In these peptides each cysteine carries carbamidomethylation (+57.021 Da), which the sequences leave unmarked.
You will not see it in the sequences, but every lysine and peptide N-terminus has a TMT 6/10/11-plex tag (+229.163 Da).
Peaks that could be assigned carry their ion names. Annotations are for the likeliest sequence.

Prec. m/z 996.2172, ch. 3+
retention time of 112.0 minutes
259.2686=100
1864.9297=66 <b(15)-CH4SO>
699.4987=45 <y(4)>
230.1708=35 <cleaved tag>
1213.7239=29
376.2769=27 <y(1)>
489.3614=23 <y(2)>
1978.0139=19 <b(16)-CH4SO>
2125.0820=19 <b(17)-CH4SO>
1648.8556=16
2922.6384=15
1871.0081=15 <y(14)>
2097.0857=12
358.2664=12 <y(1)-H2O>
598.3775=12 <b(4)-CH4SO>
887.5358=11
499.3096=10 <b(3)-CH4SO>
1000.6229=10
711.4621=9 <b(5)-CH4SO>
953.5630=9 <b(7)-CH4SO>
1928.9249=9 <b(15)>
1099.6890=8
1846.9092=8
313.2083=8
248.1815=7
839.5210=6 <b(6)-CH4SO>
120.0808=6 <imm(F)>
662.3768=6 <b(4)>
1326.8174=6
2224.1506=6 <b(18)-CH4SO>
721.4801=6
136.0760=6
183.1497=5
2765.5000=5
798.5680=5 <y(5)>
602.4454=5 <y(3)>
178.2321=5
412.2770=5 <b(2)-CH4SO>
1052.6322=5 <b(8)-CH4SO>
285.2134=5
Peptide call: M[Oxidation]VSVIQNVPTNFDTDLFVPIIK with a sodium ion in place of a proton (+21.982 Da) (unlocalised)
Estimated probability: 40%

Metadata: Derived from Bacillus subtilis PY79. Recorded for this sample: strain: PY79; material: mature spores; extract: high pH reversed-phase peptide fraction; fraction: 6. The protein sample was treated with trypsin for digestion. Spectra were acquired on Orbitrap Fusion.